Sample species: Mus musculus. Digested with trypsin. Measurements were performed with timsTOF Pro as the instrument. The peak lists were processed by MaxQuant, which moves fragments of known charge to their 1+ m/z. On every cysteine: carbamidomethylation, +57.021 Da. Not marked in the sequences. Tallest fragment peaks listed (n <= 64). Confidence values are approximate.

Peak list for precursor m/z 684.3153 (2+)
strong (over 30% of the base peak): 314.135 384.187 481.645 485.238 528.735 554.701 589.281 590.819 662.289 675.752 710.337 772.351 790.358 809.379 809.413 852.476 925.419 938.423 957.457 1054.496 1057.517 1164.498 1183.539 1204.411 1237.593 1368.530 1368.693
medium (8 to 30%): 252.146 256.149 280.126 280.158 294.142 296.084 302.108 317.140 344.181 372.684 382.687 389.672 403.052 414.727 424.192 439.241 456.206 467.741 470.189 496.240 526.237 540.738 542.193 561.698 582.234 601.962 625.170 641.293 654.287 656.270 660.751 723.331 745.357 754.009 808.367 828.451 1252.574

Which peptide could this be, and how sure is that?
SPEPGQTWTHEV
Probability correct: 0.99
Not ruled out: nothing close

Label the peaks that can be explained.
1054.496 (y9), 384.187 (y3), 485.238 (y4), 314.135 (b3), 957.457 (y8), 1183.539 (y10), 772.351 (y6)

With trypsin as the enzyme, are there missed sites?
No.

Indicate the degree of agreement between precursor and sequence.
With a calculated m/z of 684.3149, the error comes to +0.5 ppm.